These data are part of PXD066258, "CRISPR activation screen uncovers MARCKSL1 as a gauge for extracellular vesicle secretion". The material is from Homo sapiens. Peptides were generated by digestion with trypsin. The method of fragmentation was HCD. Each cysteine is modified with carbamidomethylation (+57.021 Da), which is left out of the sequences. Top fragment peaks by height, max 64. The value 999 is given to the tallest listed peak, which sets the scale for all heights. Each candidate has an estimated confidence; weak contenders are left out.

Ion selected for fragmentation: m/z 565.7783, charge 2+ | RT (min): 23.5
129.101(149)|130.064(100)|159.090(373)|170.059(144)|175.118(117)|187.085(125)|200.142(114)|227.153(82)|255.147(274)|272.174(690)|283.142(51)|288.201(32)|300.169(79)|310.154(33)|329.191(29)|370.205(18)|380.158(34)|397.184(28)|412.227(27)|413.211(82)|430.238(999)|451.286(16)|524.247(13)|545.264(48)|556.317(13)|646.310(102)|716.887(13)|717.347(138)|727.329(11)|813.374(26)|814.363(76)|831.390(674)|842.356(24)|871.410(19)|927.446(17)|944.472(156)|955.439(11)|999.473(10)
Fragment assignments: 175.118 = y1 +R | 430.238 = y4 +PSA | 545.264 = y5 +D | 646.310 = y6 +T | 717.347 = y7 +A | 831.390 = y8 +N | 944.472 = y9 +I | 300.169 = b2 +WI | 412.227 = y4-H2O | 413.211 = y4-NH3 | 813.374 = y8-H2O | 814.363 = y8-NH3 | 927.446 = y9-NH3 | 397.184 = b3-NH3 | 272.174 = a2 | 159.090 = immonium W
Likeliest peptide: WINATDPSAR (prob. 99%)
PTMs: none; Chemical formula: C49H75N15O16; Precursor error: -8.5 ppm; Intensity explained: 73%; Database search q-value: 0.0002; Source protein: Asparagine synthetase [glutamine-hydrolyzing] (ASNS, P08243); Protein positions: 541-550; Protein's organism: Homo sapiens; Order not shown by the fragments: P7-A9